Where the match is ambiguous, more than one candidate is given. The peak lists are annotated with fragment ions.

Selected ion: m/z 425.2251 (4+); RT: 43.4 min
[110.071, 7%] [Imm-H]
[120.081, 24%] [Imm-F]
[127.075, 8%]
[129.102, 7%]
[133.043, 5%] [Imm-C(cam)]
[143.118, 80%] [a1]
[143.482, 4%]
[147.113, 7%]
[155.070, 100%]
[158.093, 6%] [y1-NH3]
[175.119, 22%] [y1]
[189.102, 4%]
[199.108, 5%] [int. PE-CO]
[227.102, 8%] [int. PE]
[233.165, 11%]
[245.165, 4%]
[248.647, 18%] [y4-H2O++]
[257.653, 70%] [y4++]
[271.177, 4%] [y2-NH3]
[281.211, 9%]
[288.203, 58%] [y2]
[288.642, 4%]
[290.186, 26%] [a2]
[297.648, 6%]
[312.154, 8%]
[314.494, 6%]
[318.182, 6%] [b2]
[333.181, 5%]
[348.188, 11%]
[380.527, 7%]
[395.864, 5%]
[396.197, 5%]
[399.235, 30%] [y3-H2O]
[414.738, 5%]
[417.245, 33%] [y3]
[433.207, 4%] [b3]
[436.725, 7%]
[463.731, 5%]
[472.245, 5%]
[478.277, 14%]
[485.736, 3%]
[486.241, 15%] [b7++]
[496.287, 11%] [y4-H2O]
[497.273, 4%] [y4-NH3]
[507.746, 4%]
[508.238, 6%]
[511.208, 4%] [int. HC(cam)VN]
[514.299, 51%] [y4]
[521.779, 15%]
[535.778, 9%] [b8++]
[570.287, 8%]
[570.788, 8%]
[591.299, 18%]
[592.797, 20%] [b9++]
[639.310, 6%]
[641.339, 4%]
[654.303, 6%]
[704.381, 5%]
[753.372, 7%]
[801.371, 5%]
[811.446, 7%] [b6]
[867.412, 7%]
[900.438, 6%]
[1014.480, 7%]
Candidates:
  (cam)-LFDKIHC(cam)VNPEIR (70%)
  none of these (30%)
Precursor neutral mass: 1696.871 Da

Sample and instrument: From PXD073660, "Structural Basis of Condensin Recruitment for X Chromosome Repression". The origin of the sample is Caenorhabditis elegans. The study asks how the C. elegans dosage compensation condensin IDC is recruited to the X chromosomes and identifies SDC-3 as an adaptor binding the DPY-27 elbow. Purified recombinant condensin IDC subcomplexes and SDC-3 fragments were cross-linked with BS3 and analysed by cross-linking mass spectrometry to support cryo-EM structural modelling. Conditions of this sample: treatment: BS3 cross-linking; dose: 0.5 mM BS3; extract: in-gel trypsin digest of cross-linked bands. The digest was prepared with trypsin. The instrument used was Orbitrap Ascend.